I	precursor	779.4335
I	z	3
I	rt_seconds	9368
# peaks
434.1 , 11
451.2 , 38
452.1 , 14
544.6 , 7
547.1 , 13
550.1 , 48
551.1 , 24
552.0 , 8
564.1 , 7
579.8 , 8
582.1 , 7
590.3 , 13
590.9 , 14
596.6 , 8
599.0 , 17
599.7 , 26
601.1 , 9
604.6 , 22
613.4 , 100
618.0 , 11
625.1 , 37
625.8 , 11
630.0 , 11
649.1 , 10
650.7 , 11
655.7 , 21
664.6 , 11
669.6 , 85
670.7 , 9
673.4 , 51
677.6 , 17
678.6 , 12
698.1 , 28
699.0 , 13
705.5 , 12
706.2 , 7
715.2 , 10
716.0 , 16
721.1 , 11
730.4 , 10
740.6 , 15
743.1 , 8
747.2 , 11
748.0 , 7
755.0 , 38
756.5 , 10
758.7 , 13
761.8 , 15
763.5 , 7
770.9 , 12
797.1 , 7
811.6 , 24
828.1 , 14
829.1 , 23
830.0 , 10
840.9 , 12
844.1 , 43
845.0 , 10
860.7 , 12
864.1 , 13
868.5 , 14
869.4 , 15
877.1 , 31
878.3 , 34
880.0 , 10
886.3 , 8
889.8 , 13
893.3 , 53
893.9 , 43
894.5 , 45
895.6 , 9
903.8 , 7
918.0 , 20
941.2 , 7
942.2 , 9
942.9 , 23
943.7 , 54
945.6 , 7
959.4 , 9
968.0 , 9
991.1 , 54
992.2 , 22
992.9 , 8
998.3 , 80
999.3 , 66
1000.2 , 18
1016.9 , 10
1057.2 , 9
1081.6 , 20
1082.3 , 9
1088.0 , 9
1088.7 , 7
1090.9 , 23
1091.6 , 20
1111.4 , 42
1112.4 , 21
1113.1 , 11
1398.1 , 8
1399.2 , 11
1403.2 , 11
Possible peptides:
* [TMTpro]-EIAGSDNPHLGLLNVVVER [99%]
Modifications: a TMTpro tag on the N-terminus | Chemical formula: C96[13C]7H171N27[15N]2O32 | Error: -1.4 ppm | Bond coverage: 15 of 18 | Precursor neutral mass: 2335.279 Da
Annotation:
b1: 434.1
b8++: 544.6
b2: 547.1
y5: 601.1
b9++: 613.4
b3: 618.0
y11++: 625.1
b10++: 669.6
y12++: 673.4
b11++ or y6-NH3: 698.1
y6: 715.2
y13++: 730.4
b12++: 755.0
y7: 828.1
b14++: 868.5
b6: 877.1
b15++: 918.0
y8: 941.2
b7: 991.1
b7 13C: 992.2
y9: 998.3
b17++: 1016.9
b18++: 1081.6
y10: 1111.4
y10 13C: 1112.4

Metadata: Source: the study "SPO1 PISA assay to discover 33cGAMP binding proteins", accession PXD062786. The sample was obtained from Bacillus phage SPO1. Sample details: material: phage-infected cell lysate; extract: soluble protein after heat treatment (PISA); multiplexed conditions: buffer control, 3′3′-cGAMP 200 µM, 3′3′-cGG 200 µM; heat gradient 48–58 °C. Proteins were cut into peptides with trypsin. Setup: Orbitrap Eclipse, CID. Fragment tolerance: 0.5 m/z.